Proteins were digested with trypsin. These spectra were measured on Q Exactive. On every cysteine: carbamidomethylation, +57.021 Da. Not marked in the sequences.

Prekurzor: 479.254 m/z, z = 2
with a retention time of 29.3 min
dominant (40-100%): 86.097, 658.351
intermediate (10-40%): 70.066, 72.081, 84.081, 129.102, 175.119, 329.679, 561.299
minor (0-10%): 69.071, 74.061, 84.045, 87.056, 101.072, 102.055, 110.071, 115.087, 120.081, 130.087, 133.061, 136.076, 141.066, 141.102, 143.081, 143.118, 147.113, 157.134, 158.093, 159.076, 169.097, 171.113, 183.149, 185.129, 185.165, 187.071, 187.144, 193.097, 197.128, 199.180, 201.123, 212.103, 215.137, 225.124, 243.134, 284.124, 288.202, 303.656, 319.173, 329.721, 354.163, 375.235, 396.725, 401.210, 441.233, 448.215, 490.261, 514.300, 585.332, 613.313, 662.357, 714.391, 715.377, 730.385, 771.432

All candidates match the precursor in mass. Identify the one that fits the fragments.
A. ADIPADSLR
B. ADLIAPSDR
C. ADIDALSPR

ADIPADSLR, listed as A.

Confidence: 99%
Fragment annotation: 70.066 -> imm. P; 86.097 -> imm. L/I; 141.102 -> int. PA-CO; 158.093 -> y1-NH3; 159.076 -> a2; 169.097 -> int. PA; 175.119 -> y1; 187.071 -> b2; 201.123 -> int. SL; 284.124 -> int. PAD; 288.202 -> y2; 329.679 -> y6++; 375.235 -> y3; 490.261 -> y4; 561.299 -> y5; 658.351 -> y6; 771.432 -> y7